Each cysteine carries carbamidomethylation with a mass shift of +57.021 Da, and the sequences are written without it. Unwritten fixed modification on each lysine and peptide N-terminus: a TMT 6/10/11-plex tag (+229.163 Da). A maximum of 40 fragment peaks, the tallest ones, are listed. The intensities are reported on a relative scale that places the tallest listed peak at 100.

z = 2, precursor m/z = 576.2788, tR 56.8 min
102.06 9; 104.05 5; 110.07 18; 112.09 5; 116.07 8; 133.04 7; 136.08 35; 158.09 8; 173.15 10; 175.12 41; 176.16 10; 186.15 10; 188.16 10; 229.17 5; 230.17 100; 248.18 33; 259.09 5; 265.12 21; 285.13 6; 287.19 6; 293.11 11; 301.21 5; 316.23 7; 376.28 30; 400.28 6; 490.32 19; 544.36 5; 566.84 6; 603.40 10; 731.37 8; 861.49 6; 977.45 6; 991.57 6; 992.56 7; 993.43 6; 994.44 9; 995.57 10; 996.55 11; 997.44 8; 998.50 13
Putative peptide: GLCGNMDR
How sure: 55%
Competing matches: something else [45%]
Annotated peaks:
175.12: y1
287.19: b1
400.28: b2
731.37: b5
977.45: b7
158.09: y1-NH3
104.05: imm. M
112.09: imm. R-NH3
133.04: imm. C(cam)
230.17: intact tag

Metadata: Organism: Equus caballus. Sample details: material: saliva; mixed conditions: acute abdominal disease and healthy horses with pooled internal standard. Cleavage enzyme: trypsin. For these measurements the instrument was Q Exactive Plus.